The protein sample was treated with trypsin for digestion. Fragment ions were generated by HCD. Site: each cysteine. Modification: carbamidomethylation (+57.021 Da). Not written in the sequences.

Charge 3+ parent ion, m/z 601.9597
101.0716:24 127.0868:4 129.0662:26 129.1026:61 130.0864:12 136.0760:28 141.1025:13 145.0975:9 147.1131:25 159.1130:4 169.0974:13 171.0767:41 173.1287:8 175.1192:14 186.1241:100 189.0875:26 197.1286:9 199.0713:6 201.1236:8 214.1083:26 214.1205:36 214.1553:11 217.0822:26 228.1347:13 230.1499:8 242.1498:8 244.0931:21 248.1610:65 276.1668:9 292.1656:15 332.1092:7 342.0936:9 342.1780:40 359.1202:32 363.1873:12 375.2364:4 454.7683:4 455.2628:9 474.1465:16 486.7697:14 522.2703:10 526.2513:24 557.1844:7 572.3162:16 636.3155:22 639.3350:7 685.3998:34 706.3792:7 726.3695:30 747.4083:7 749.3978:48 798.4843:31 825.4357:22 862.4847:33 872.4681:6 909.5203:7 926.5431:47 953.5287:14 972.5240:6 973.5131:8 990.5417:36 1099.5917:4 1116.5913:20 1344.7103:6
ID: TDDQDIYKVSIYDTK
Estimated confidence: 99%
Close rivals: none
Precursor error: -0.1 ppm
Share of listed intensity explained: 38%
Bonds covered: 12 of 14
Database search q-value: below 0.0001
Protein match: T-cell surface antigen CD2 (CD2, P06729)
Protein's organism: Homo sapiens
Neutral mass: 1802.857 Da
Stretches of unproven order: T1-D2, D5-I6
Fragment assignments:
101.0716 24 immonium Q
127.0868 4 ?
129.0662 26 ?
129.1026 61 y1-H2O
130.0864 12 y1-NH3
136.0760 28 immonium Y
141.1025 13 ?
145.0975 9 ?
147.1131 25 y1
159.1130 4 ?
169.0974 13 ?
171.0767 41 ?
173.1287 8 ?
175.1192 14 ?
186.1241 100 ?
189.0875 26 a2
197.1286 9 ?
199.0713 6 b2-H2O
201.1236 8 ?
214.1083 26 ?
214.1205 36 ?
214.1553 11 ?
217.0822 26 b2
228.1347 13 ?
230.1499 8 y2-H2O
242.1498 8 ?
244.0931 21 ?
248.1610 65 y2
276.1668 9 ?
292.1656 15 ?
332.1092 7 b3
342.0936 9 ?
342.1780 40 ?
359.1202 32 internal-DDQ
363.1873 12 y3
375.2364 4 ?
454.7683 4 ?
455.2628 9 ?
474.1465 16 internal-DDQD
486.7697 14 ?
522.2703 10 ?
526.2513 24 y4
557.1844 7 b5-H2O
572.3162 16 ?
636.3155 22 ?
639.3350 7 y5
685.3998 34 ?
706.3792 7 ?
726.3695 30 y6
747.4083 7 ?
749.3978 48 ?
798.4843 31 ?
825.4357 22 y7
862.4847 33 ?
872.4681 6 ?
909.5203 7 ?
926.5431 47 ?
953.5287 14 y8
972.5240 6 ?
973.5131 8 ?
990.5417 36 ?
1099.5917 4 ?
1116.5913 20 y9
1344.7103 6 y11
Another precursor seems to contribute: NVQILNM(+15.99)VTR, charge 2, m/z 602.33; its peaks: y1 175.1192, b2 214.1205, y2 276.1668, b3 342.1780, y3 375.2364, b4 455.2628, y4 522.2703, y5 636.3155, y6 749.3978, y7 862.4847, y8 990.5417